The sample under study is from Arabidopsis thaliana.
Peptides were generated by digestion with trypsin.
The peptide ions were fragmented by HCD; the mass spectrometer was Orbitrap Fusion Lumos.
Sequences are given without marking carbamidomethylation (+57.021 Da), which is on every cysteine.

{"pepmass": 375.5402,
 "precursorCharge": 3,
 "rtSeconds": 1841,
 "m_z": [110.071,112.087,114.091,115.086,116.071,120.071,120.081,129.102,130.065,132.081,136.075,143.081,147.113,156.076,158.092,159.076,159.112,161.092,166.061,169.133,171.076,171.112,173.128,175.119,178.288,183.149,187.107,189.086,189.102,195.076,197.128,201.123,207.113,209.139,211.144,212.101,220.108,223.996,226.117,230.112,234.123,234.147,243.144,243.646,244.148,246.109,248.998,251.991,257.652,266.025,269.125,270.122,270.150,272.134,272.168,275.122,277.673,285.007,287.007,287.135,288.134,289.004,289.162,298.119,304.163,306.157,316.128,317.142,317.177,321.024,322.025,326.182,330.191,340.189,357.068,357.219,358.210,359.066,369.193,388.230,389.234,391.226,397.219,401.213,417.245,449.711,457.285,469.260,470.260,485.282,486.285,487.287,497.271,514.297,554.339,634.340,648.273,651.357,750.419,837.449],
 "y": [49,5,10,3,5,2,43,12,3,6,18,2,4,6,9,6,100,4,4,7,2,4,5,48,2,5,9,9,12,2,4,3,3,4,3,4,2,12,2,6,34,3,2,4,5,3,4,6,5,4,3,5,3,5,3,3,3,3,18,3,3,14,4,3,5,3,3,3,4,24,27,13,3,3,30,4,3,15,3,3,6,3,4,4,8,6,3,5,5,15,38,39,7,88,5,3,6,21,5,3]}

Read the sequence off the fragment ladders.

Given a precursor m/z of 375.5402 and a charge of 3+, the neutral mass equals 1123.599 Da.

y ions, from the C-terminus, starting at water plus a proton (19.018):
y1 175.119: +156.101 = R
y2 304.163: +129.044 = E
y3 417.245: +113.082 = L/I
y4 514.297: +97.052 = P
y5 651.357: +137.060 = H
y6 750.419: +99.062 = V
y7 837.449: +87.030 = S
Taking the last y ion from MH+ leaves 287.16 = a gap that fits M + R (order open)

Putting the steps together: [287.16 Da]SVHPLER. This is not a full sequence. Read L as L or I.

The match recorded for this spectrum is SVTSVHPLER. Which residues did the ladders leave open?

287.16 Da is SVT, whose residues add up to 287.148.
Peptide mass: 1123.599 Da (calculated).

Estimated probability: 0.99
Ions assigned: 175.119 is y1 | 304.163 is y2 | 417.245 is y3 | 514.297 is y4 | 257.652 is y4++ | 651.357 is y5 | 326.182 is y5++ | 750.419 is y6 | 837.449 is y7 | 187.107 is b2 | 306.157 is b6++ | 158.092 is y1-NH3 | 287.135 is y2-NH3 | 497.271 is y4-NH3 | 317.177 is y5-H2O++ | 159.112 is a2 | 340.189 is int(PLE) | 110.071 is immonium H | 112.087 is immonium R-NH3